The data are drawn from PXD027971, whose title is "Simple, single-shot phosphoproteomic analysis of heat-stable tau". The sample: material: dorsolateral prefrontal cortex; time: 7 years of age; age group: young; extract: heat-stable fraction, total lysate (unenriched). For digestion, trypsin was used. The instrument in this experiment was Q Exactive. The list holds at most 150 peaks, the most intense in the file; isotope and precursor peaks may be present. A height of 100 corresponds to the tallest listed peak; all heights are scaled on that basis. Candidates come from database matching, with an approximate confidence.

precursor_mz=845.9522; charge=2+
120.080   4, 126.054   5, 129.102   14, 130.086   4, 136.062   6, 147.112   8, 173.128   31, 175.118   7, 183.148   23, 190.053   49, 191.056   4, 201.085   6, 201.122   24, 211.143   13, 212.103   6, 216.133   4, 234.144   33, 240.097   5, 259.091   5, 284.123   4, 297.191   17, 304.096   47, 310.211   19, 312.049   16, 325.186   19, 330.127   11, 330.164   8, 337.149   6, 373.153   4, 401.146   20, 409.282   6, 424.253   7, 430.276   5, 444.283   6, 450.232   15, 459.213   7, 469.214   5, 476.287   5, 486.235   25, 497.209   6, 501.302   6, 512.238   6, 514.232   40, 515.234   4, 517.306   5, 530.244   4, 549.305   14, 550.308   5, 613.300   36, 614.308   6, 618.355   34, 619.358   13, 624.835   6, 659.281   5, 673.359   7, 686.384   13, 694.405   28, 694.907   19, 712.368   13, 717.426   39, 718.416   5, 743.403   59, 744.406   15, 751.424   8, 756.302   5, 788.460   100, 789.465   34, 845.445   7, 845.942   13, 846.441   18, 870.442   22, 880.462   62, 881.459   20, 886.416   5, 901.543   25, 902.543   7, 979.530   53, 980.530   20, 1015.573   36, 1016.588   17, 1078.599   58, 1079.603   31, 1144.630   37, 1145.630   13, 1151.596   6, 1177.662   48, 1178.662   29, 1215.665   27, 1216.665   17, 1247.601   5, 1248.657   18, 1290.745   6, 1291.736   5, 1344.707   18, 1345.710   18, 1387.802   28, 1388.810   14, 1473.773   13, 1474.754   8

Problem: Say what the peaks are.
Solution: 147.112 is y1, 234.144 is y2, 444.283 is y4, 501.302 is y5, 686.384 is y8, 743.403 is y9, 880.462 is y10, 979.530 is y11, 1078.599 is y12, 1177.662 is y13, 1290.745 is y14, 1387.802 is y15, 694.405 is y15++, 751.424 is y16++, 190.053 is b1, 304.096 is b2, 401.146 is b3, 514.232 is b4, 613.300 is b5, 712.368 is b6, 129.102 is y1-H2O, 130.086 is y1-NH3, 216.133 is y2-H2O, 240.097 is b2-CH4SO, 337.149 is b3-CH4SO, 450.232 is b4-CH4SO, 497.209 is b4-NH3, 549.305 is b5-CH4SO, 373.153 is a3, 486.235 is a4, 173.128 is int IS-CO, 183.148 is int PI-CO, 201.122 is int IS, 211.143 is int PI, 212.103 is int NP, 310.211 is int PIV, 325.186 is int NPI, 409.282 is int PIVV, 424.253 is int NPIV, 191.056 is b1 M+1, 515.234 is b4 M+1, 550.308 is b5-CH4SO M+1, 614.308 is b5 M+1, 694.907 is y15++ M+1, 744.406 is y9 M+1, 881.459 is y10 M+1, 980.530 is y11 M+1, 1079.603 is y12 M+1, 1178.662 is y13 M+1, 1388.810 is y15 M+1

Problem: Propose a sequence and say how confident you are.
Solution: [Acetyl]-M[Oxidation]NPIVVVHGGGAGPISK
Confidence: 0.99

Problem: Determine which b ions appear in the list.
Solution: b1, b2, b3, b4, b5 and b6.

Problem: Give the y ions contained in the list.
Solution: y1, y2, y4, y5, y8, y9, y10, y11, y12, y13, y14, y15 and y16.

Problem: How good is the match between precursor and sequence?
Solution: Using the theoretical m/z of 845.9509, one obtains an error of +1.5 ppm.

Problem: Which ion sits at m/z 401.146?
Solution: At m/z 401.146 the ion is b3, which denotes the first 3 residues (MNP), charge 1+.